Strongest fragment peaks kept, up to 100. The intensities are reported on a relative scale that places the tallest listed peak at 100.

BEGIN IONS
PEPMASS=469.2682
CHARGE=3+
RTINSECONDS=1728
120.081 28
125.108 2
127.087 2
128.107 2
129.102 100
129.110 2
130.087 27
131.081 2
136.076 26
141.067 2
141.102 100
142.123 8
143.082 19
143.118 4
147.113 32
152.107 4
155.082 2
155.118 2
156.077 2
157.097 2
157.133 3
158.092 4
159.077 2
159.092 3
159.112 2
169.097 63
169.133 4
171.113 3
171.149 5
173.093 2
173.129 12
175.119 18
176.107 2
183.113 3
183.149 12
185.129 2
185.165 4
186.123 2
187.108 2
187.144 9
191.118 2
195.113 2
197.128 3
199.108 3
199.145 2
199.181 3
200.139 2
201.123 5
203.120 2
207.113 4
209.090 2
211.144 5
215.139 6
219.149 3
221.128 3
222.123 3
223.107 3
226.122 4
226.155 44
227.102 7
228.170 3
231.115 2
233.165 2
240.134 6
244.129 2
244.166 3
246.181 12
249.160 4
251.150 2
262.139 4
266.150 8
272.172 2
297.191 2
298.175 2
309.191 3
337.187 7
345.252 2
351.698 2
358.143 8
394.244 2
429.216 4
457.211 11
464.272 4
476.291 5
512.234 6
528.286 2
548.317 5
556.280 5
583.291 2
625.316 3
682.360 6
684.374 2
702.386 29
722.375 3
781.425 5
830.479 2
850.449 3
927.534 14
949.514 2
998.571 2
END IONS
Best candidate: AAPAPAPKPEMVVK, almost certain, 99%
Modified residues: none | Calculated monoisotopic mass: 1404.7799 Da | Precursor mass error: +2.0 ppm | Backbone bonds with an ion: 11 of 13 | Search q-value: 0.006 | Neutral mass: 1404.783 Da
Annotated peaks:
| m/z | ion |
|---|---|
| 129.102 | y1-18 |
| 130.087 | y1-17 |
| 143.082 | b2 |
| 147.113 | y1 |
| 173.129 | y3^2+ |
| 222.123 | b3-18 |
| 228.170 | y2-18 |
| 240.134 | b3 |
| 246.181 | y2 |
| 266.150 | int(PAP) |
| 297.191 | int(APK) |
| 337.187 | int(APAP) |
| 345.252 | y3 |
| 351.698 | y6^2+ |
| 358.143 | int(PEM) |
| 394.244 | int(PAPK) |
| 457.211 | int(PEMV) |
| 464.272 | y8^2+ |
| 476.291 | y4 |
| 548.317 | y10^2+ |
| 556.280 | int(PEMVV) |
| 583.291 | int(PKPEM) |
| 682.360 | int(PKPEMV) |
| 684.374 | y6-18 |
| 702.386 | y6 |
| 830.479 | y7 |
| 927.534 | y8 |
| 998.571 | y9 |

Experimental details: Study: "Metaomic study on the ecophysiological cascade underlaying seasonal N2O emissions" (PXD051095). Bead-beating in TEAB/NaDOC/B-PER, TCA precipitation, urea, DTT/IAA, trypsin digestion, HLB SPE; nanoLC C18 150-min gradient on Q Exactive Plus, DDA top10 HCD. Sample details: organism: wastewater treatment plant microbial community; extract: total protein, tryptic peptides. Proteins were cut into peptides with trypsin. Peptides were fragmented with HCD and the spectra were recorded on Q Exactive Plus.